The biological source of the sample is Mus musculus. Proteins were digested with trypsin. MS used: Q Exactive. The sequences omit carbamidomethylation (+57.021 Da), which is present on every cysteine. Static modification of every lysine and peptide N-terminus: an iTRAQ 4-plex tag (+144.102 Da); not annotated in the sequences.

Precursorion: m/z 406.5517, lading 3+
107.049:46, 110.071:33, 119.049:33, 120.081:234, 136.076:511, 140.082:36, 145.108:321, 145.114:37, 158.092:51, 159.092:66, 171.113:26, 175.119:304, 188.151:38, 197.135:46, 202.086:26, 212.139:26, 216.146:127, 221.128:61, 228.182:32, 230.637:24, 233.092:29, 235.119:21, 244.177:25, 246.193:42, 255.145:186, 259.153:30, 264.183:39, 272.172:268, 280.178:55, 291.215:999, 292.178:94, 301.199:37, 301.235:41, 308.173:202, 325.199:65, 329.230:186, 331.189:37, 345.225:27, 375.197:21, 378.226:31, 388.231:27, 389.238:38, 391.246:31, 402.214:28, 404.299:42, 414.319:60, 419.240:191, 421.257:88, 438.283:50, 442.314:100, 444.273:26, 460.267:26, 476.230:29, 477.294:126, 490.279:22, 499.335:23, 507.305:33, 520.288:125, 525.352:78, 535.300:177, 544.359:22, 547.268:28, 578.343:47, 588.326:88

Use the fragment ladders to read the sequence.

The precursor's neutral mass is 1216.633 Da, given m/z 406.5517 and charge 3+.

Reading from the C-terminal end, the y series starts at water plus a proton (19.018):
y1 175.119: +156.101 = R
y2 272.172: +97.053 = P
y3 419.240: +147.068 = F
y4 520.288: +101.048 = T
Mass difference, last y ion to MH+: 697.35 = residues left unassigned

b ladder (N-terminus first), start = proton (1.007):
b1 308.173: +307.166 = Y with the terminal +144.10
b2 421.257: +113.084 = L/I
b3 535.300: +114.043 = N

b 535.300 plus y 520.288 differs from the neutral mass plus two protons by 163.06 = Y

The sequence assigned to this spectrum is YINYTFPR, and its computed mass is 1216.636 Da. Note that the steps do not separate L from I.

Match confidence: very high, 99%
Peak annotations:
175.119  y(1)
272.172  y(2)
419.240  y(3)
520.288  y(4)
308.173  b(1)
421.257  b(2)
535.300  b(3)
158.092  y(1)-NH3
255.145  y(2)-NH3
402.214  y(3)-NH3
280.178  a(1)
507.305  a(3)
120.081  immonium F
136.076  immonium Y
145.108  intact tag